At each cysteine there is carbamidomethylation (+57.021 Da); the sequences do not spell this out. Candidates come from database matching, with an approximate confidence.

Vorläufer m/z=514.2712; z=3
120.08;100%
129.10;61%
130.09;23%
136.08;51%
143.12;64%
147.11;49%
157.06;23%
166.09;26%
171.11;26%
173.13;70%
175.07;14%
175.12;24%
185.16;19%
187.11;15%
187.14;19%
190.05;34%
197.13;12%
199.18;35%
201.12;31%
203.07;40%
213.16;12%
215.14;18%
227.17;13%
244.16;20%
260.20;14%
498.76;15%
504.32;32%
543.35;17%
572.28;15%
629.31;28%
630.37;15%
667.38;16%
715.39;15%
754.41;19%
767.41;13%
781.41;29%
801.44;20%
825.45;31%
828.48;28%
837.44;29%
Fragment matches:
175.12 → y1
630.37 → y5
767.41 → y6
498.76 → y9 2+
572.28 → y10 2+
629.31 → y11 2+
171.11 → b2
143.12 → a2
Shortlist:
1) GIINM[Oxidation]TGAHVELNR | 90%
Mods: oxidation on M5
Backbone bonds with an ion: 7 of 13

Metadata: Peptides were generated by digestion with trypsin. Tandem mass spectra were obtained by HCD.